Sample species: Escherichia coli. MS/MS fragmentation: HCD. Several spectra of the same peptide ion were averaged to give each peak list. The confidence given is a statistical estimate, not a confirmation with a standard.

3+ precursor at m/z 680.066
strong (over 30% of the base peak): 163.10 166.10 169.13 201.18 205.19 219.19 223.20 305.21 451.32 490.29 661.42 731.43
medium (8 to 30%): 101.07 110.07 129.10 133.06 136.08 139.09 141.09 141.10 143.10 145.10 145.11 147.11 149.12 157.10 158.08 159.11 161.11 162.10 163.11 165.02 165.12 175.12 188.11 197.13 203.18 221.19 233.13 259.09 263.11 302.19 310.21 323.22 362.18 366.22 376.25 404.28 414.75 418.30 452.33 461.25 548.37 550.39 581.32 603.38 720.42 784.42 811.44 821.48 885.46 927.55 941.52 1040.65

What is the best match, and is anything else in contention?
1) (+304.21)-ANLQPVLITGM(+15.99)EK(+304.21) [almost certain]

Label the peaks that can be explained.
Q immonium (101.07) | tag ion (305.21) | b1 (376.25) | y1 (451.32) | y1 13C (452.33) | b2 (490.29) | b3 (603.38) | y4-CH4SO (720.42) | b4 (731.43) | y4 (784.42) | y5-CH4SO (821.48) | y5 (885.46) | b6 (927.55) | b7 (1040.65)

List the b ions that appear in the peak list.
b1, b2, b3, b4, b6 and b7.

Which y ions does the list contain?
y1, y4 and y5.

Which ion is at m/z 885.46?
m/z 885.46: y5, the last 5 residues (TGMEK), charge 1+.